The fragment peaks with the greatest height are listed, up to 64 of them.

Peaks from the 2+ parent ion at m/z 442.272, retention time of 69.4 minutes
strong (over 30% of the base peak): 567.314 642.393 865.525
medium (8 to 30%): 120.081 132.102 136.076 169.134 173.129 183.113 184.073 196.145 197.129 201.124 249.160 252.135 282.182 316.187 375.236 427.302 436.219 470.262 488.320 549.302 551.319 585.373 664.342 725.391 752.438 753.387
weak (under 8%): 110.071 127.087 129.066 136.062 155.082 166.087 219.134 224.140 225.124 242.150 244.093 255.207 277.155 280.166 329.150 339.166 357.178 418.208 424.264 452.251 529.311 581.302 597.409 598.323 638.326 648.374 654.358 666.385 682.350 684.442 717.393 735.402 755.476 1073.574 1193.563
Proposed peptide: QIGPLRSL (prob. 0.99)
Modifications: none
Formula: C39H70N12O11
Calculated monoisotopic mass: 882.5287 Da
Explained intensity: 27%
Backbone bonds with an ion: 7 of 7
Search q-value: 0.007
Source protein: Signal transducing adapter molecule 2 (STAM2, O75886)
Location: 424-431
Taxon: Homo sapiens
Neutral mass: 882.529 Da
Residues the ladder does not order: none
Fragment matches:
* 132.102 = y1
* 201.124 = y2-H2O
* 219.134 = y2
* 224.140 = b2-H2O
* 225.124 = b2-NH3
* 242.150 = b2
* 375.236 = y3
* 424.264 = GPLR internal
* 488.320 = y4
* 585.373 = y5
* 642.393 = y6
* 752.438 = b7
* 755.476 = y7

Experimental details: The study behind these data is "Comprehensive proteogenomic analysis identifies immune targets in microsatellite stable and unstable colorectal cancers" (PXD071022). The sample comes from Homo sapiens. The sample: material: primary tumor tissue (large intestine); clinical group: colorectal adenocarcinoma; extract: HLA class I peptides (W6/32 immunoprecipitation). Enzyme: none (no digestion step). Instrument used: Orbitrap Ascend.